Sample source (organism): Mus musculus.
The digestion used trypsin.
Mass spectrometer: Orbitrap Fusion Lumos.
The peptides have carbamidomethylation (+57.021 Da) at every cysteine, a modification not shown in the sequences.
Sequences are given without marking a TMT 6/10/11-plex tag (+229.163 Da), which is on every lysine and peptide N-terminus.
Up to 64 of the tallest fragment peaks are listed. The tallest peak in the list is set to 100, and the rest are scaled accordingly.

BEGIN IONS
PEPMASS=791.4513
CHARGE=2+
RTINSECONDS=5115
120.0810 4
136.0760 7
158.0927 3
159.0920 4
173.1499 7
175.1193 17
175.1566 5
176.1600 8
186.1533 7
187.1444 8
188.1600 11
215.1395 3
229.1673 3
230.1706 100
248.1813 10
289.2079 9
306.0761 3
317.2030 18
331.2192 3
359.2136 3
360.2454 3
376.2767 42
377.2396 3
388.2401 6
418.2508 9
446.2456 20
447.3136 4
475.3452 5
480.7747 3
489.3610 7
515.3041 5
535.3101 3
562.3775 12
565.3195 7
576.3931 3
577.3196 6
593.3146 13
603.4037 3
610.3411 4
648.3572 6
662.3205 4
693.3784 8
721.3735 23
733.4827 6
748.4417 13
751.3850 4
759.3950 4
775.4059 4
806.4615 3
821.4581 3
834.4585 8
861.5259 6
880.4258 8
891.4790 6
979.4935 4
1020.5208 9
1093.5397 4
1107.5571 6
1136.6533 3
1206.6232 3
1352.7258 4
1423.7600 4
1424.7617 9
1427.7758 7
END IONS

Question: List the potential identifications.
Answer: SEFQLGESVK
P(correct): 0.99

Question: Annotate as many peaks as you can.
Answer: 120.0810 (Imm-F), 230.1706 (intact tag), 289.2079 (a1), 317.2030 (b1), 376.2767 (y1), 418.2508 (a2), 446.2456 (b2), 475.3452 (y2), 562.3775 (y3), 565.3195 (a3), 593.3146 (b3), 693.3784 (a4), 721.3735 (b4), 748.4417 (y5), 806.4615 (a5), 834.4585 (b5), 861.5259 (y6), 891.4790 (b6), 1020.5208 (b7), 1107.5571 (b8), 1136.6533 (y8), 1206.6232 (b9)
Another precursor seems to contribute: SAFSEEVNIK (2+), giving 388.2401 (b2), 489.3610 (y2), 535.3101 (b3), 603.4037 (y3), 751.3850 (b5), 880.4258 (b6), 979.4935 (b7), 1093.5397 (b8)